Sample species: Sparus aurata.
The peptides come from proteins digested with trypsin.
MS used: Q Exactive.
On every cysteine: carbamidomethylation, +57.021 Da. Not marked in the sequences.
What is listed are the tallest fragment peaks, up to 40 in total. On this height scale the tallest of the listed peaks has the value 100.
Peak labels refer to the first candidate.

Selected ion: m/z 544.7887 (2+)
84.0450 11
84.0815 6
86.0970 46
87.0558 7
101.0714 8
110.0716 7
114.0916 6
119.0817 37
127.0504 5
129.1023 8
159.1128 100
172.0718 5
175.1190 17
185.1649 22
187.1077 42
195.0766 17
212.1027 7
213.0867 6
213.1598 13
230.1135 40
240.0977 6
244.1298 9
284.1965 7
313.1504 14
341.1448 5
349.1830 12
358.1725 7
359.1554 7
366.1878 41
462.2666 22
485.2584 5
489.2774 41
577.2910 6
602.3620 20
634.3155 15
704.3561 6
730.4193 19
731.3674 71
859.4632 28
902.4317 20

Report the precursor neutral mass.
Take the m/z, subtract 1.00728, multiply what remains by 2, and you get 1087.563 Da.

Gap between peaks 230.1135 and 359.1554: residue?
For a gap of 129.0419, the match is glutamate (E), with residue mass 129.0426.

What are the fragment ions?
84.05: imm. E-H2O | 86.10: imm. L/I | 87.06: imm. N | 101.07: imm. Q | 175.12: y1+ | 212.10: b2-H2O+ | 213.09: b2-NH3+ | 230.11: b2+ | 341.14: b3-H2O+ | 359.16: b3+ | 485.26: y8-H2O++ | 489.28: y4+ | 602.36: y5+ | 730.42: y6+ | 859.46: y7+

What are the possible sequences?
TQEQISNIR
Estimated confidence: 0.99
Probably mixed in: SVGNPGDLSSR, 2+, precursor 544.77. Ions: 187.11: b2+ | 244.13: b3+ | 349.18: y3+ | 358.17: b4+ | 462.27: y4+ | 577.29: y5+ | 634.32: y6+ | 731.37: y7+ | 902.43: y9+